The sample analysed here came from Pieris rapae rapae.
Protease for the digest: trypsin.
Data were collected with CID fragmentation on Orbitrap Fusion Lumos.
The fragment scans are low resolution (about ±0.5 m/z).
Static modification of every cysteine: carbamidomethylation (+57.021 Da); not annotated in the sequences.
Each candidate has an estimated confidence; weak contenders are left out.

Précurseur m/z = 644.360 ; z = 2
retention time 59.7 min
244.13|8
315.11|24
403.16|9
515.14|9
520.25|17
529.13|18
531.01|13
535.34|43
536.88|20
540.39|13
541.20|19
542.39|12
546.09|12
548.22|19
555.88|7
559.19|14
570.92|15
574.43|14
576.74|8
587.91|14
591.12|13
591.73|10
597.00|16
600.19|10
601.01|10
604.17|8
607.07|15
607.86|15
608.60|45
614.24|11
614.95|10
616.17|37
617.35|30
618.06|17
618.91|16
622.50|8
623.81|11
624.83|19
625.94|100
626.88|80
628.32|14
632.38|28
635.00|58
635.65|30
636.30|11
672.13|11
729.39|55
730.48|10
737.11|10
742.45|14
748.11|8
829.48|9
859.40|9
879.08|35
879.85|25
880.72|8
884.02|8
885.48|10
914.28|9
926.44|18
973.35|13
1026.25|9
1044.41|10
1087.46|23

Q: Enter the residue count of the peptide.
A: A total of 13 residues.

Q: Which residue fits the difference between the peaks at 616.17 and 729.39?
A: Gap: 113.22 | Match: leucine or isoleucine (L/I) | Residue mass: 113.08

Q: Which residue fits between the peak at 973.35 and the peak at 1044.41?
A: Gap: 71.06 | Match: alanine (A) | Residue mass: 71.04

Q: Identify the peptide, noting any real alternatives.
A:
* LSSDGVLTVTAPK | high, 99%

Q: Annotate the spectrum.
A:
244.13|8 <y2>
315.11|24 <y3>
403.16|9 <b4>
515.14|9 <y5>
520.25|17 <none>
529.13|18 <none>
531.01|13 <none>
535.34|43 <y11-H2O++>
536.88|20 <none>
540.39|13 <none>
541.20|19 <b6-H2O>
542.39|12 <none>
546.09|12 <none>
548.22|19 <none>
555.88|7 <none>
559.19|14 <b6>
570.92|15 <none>
574.43|14 <none>
576.74|8 <none>
587.91|14 <y12++>
591.12|13 <none>
591.73|10 <none>
597.00|16 <none>
600.19|10 <none>
601.01|10 <none>
604.17|8 <none>
607.07|15 <none>
607.86|15 <none>
608.60|45 <none>
614.24|11 <none>
614.95|10 <none>
616.17|37 <y6>
617.35|30 <none>
618.06|17 <none>
618.91|16 <none>
622.50|8 <none>
623.81|11 <none>
624.83|19 <none>
625.94|100 <none>
626.88|80 <none>
628.32|14 <none>
632.38|28 <none>
635.00|58 <precursor-H2O++>
635.65|30 <none>
636.30|11 <none>
672.13|11 <b7>
729.39|55 <y7>
730.48|10 <y7 13C>
737.11|10 <none>
742.45|14 <none>
748.11|8 <none>
829.48|9 <none>
859.40|9 <none>
879.08|35 <none>
879.85|25 <none>
880.72|8 <none>
884.02|8 <none>
885.48|10 <y9>
914.28|9 <none>
926.44|18 <none>
973.35|13 <b10>
1026.25|9 <none>
1044.41|10 <b11>
1087.46|23 <y11>

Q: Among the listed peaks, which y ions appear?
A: y2, y3, y5, y6, y7, y9, y11 and y12.

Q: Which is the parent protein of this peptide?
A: SHSP domain-containing protein (PIBRA_LOCUS12423, A0A9P0XFG4, Pieris brassicae), residues 129 to 141.

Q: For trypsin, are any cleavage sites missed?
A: Missed cleavages: none.

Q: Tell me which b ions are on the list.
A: b4, b6, b7, b10 and b11.